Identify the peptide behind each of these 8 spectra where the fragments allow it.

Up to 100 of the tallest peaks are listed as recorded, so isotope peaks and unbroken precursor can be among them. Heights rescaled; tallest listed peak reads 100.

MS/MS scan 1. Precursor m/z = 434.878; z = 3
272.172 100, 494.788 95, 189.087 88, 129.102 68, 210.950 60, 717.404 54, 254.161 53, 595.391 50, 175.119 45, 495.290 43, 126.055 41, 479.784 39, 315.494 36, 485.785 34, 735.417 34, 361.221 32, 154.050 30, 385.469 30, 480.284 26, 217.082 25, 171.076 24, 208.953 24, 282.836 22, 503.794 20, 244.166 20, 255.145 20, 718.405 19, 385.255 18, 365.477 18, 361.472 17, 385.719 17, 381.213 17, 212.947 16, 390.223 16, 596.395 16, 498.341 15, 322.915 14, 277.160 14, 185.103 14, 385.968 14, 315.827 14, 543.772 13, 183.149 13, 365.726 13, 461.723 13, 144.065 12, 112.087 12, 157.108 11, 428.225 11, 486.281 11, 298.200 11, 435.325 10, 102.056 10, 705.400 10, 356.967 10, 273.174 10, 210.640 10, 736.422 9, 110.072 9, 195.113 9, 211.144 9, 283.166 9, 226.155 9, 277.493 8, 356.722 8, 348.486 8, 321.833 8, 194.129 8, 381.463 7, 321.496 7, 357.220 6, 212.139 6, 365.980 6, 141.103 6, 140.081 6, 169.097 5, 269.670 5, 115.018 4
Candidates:
1) SEPRPPISS[Phospho]PR 0.75
2) SEPRPPIS[Phospho]SPR 0.20
These differ only in where the modification sits.
Labelled peaks (best match):
ion	m/z
immonium E	102.056
immonium R-NH3	112.087
y1-H2O	157.108
y1	175.119
a2	189.087
b2	217.082
y2-H2O	254.161
y2-NH3	255.145
y2	272.172
y2 iso1	273.174
y4-H3PO4	428.225
y9-H3PO4++	494.788
y9-H3PO4++ iso1	495.290
y9++	543.772
y7-H3PO4	735.417
y7-H3PO4 iso1	736.422

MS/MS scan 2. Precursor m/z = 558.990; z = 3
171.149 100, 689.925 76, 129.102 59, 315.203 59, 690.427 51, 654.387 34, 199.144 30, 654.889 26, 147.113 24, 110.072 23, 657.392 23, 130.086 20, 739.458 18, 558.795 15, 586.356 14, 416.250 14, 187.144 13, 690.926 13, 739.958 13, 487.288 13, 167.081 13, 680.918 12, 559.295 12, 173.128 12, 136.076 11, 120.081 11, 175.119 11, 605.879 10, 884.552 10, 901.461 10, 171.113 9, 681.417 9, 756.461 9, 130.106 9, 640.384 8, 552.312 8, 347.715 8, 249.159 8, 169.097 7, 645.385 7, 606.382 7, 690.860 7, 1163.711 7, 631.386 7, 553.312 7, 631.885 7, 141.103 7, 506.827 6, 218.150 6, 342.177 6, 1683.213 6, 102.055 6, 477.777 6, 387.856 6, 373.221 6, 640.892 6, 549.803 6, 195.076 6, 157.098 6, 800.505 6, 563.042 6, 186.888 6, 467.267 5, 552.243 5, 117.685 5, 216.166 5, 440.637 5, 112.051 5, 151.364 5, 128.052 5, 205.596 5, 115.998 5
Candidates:
1) VVVS[Phospho]PTKKVAVATPAK 0.98
Labelled peaks:
ion	m/z
y1-H2O	129.102
y1-NH3	130.086
y1-H2O iso1	130.106
internal-PA-CO	141.103
y1	147.113
internal-PA	169.097
internal-VA	171.113
a2	171.149
b2	199.144
y2	218.150
y3	315.203
y4	416.250
y5	487.288
y10++	506.827
y6	586.356
y12++	605.879
y12++ iso1	606.382
y7	657.392
y14-H3PO4++	689.925
y14-H3PO4++ iso1	690.427
y14-H3PO4++ iso2	690.926
y8	756.461
y9	884.552

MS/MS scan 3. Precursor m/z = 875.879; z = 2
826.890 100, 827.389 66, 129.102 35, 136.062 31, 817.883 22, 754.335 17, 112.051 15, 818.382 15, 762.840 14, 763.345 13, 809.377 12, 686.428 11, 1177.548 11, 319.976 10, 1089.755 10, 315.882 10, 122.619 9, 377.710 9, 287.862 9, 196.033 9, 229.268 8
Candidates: unassigned

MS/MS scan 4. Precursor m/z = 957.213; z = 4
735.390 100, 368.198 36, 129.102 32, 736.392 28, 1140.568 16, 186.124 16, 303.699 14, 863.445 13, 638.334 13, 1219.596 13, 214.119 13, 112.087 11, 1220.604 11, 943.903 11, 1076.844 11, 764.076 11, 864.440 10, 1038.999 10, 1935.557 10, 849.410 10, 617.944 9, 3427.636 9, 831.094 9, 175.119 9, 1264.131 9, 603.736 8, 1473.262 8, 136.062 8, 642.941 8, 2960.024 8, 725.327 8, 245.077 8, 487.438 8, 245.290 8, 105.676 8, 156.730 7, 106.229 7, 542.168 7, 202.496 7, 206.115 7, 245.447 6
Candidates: unknown

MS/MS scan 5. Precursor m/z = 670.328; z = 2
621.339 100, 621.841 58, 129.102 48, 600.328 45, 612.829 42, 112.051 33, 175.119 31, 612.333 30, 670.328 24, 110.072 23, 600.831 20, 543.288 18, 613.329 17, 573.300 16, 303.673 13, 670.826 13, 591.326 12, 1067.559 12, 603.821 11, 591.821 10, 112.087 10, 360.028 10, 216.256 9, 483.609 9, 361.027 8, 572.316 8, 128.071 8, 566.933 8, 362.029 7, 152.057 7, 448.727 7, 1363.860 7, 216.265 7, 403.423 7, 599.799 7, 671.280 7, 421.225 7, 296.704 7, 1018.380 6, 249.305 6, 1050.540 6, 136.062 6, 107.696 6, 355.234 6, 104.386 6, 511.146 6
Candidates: unassigned

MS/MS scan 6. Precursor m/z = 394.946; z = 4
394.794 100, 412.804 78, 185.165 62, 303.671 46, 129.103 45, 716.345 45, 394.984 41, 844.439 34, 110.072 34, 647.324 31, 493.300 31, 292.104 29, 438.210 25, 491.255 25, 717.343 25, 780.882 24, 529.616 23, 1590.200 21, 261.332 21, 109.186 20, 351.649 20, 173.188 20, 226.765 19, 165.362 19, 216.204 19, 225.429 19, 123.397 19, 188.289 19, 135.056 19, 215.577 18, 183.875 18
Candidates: no peptide assigned

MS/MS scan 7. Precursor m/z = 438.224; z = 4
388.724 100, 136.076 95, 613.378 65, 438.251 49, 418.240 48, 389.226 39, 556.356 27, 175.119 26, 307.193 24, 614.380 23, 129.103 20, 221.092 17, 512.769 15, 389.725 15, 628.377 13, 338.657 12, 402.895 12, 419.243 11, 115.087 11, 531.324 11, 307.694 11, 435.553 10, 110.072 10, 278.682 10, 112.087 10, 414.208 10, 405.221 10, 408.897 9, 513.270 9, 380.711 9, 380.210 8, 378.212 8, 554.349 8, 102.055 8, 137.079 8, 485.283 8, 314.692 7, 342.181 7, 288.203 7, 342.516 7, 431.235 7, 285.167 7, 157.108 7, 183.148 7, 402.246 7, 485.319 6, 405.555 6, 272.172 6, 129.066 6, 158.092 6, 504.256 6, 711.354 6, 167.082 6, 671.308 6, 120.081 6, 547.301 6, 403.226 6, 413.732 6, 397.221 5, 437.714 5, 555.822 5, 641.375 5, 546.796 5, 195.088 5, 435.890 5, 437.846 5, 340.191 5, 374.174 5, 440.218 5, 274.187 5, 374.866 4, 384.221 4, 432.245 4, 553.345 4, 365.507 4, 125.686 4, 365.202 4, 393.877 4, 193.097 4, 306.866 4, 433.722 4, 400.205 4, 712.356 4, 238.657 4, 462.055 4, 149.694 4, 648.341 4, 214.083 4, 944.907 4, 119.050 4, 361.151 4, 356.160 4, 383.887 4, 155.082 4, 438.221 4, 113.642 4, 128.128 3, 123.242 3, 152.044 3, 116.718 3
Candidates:
1) RQEQEKRS[Phospho]PLGSVR 0.99
Labelled peaks:
ion	m/z
immonium E	102.055
immonium R-NH3	112.087
y1-H2O	157.108
y1-NH3	158.092
y1	175.119
y2	274.187
b2	285.167
y6++	314.692
b6++	400.205
parent-H3PO4++++	413.732
b3	414.208
y4	418.240
y4 iso1	419.243
parent-H2O++++	433.722
parent++++	438.221
b8-H3PO4++	512.769
b8-H3PO4++ iso1	513.270
y5	531.324
y10-H3PO4++	555.822
y6	628.377
b5	671.308

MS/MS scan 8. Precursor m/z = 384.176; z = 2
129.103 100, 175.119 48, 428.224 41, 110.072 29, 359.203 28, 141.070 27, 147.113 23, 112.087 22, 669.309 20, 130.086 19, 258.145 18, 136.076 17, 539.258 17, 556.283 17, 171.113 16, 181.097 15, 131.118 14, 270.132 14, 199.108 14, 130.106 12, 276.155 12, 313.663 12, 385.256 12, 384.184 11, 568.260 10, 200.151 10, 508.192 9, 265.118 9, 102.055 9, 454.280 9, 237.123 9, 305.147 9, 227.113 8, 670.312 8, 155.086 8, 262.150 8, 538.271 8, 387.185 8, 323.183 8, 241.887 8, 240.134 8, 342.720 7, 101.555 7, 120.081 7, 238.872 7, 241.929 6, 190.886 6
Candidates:
1) IAGS[Phospho]SPR 0.45
2) LAGS[Phospho]SPR 0.45
The sequence fits with Ile and with Leu.
Labelled peaks (best match):
ion	m/z
immonium R-NH3	112.087
y1	175.119
y3	359.203
y4-H3PO4	428.224
y4-H2O	508.192
y6-H3PO4	556.283

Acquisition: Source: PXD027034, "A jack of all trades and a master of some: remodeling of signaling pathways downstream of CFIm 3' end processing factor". Origin (species): Homo sapiens. The data come from Q Exactive HF.